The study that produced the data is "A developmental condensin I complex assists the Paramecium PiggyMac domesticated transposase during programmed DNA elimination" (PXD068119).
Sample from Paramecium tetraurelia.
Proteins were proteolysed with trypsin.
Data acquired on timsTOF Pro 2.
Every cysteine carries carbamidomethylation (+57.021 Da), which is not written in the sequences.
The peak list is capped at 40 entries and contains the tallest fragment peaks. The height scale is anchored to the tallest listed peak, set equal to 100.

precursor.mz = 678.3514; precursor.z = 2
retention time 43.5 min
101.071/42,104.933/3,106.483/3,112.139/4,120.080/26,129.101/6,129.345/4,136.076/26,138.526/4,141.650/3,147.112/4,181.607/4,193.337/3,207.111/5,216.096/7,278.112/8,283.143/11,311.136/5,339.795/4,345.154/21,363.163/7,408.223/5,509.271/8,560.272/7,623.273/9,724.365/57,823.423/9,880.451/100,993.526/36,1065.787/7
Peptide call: FSQLGVSQTNFK
How sure: very high
Close rivals: none
Chemical formula: C61H94N16O19
Calculated monoisotopic mass: 1354.6881 Da
Bond coverage: 7 of 11
Order not fixed by the main ion series: F1-Q3, S7-Q8, N10-F11
Explained peaks:
ion	m/z
y1	147.112
y3	408.223
y4	509.271
y6	724.365
y7	823.423
y8	880.451
y9	993.526
b3	363.163
y1-H2O	129.101
b3-H2O	345.154
a2	207.111
int(SQ)	216.096
imm. Q	101.071
imm. F	120.080